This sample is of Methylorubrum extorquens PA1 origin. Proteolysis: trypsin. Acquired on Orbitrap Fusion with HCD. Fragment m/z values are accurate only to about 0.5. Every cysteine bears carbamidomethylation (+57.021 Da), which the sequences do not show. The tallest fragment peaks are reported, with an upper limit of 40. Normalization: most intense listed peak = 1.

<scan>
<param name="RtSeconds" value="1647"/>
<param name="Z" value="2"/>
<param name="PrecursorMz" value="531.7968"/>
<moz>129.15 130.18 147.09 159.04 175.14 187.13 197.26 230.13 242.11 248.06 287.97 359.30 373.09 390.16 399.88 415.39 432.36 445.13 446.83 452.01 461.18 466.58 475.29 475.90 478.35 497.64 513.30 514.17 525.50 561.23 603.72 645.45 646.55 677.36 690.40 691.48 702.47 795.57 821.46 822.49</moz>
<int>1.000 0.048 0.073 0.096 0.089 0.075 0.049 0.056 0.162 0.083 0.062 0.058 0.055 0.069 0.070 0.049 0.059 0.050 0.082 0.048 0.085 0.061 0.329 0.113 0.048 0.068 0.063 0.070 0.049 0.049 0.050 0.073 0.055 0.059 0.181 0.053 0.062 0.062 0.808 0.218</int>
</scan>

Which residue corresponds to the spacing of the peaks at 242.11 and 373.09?
The residue mass of methionine (M) is 131.04, which matches the gap of 130.98.

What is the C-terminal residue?
K, that is, lysine.

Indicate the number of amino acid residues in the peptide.
Residues: 9.

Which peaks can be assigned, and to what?
129.15: y1-H2O+
147.09: y1+
230.13: y2-H2O+
242.11: b2+
248.06: y2+
373.09: b3+
415.39: y4-NH3+
432.36: y4+
475.29: y8++
561.23: y5+
690.40: y6+
691.48: y6+ 13C
702.47: b6+
821.46: y7+
822.49: y7+ 13C

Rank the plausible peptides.
* LKMEEALTK: 99%

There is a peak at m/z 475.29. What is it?
m/z 475.29 is due to y8++, that is, the last 8 residues (KMEEALTK), charge 2+.

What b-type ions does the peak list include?
b2, b3 and b6.

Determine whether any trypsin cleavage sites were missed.
Total missed: 1 (after K2).

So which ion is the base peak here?
m/z 129.15 is identified as y1-H2O+, representing the last residue (K), charge 1+ after loss of water.